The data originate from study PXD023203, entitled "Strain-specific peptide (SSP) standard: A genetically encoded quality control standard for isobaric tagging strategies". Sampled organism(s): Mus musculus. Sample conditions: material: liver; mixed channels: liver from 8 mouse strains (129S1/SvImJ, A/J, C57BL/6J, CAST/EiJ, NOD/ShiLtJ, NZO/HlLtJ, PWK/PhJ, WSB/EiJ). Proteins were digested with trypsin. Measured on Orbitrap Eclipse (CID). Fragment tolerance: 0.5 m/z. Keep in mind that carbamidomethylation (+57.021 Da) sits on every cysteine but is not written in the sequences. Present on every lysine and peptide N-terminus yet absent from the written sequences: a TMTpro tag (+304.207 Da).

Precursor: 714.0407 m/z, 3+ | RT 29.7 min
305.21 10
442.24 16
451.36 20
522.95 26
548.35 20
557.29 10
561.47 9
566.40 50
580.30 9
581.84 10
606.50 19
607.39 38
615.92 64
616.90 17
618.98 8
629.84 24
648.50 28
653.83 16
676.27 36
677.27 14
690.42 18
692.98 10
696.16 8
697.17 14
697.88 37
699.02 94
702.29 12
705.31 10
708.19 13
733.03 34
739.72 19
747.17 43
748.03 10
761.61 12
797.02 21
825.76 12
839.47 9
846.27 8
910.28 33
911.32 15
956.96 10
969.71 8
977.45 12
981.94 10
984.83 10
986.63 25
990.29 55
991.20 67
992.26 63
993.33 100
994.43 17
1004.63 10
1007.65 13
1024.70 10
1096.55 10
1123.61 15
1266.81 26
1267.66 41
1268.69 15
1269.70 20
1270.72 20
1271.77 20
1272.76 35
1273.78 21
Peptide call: VRPASSAASVYAGAGGS(+27.99)GSR
Reliability: 65%
Also possible: VRPASSAASVYAGAGGSGS(+27.99)R, probability 20%
Same sequence; the site is what is uncertain.
Source protein: Keratin, type I cytoskeletal 18 (Krt18, P05784); Location: 27-46; Organism: Mus musculus; Measured neutral mass: 2139.100 Da
Ion assignments, taking the likeliest candidate:
ion	m/z
y6	548.35
y8	676.27
y9	747.17
y10	910.28
y12	1096.55
b8++	522.95
b9++	566.40
b10++	615.92
b12++	733.03
b13++	761.61
b14++	797.02
b15++	825.76
b11++ or y16-H2O++	697.88
precursor-H2O+++	708.19
y8 13C	677.27
y9 13C	748.03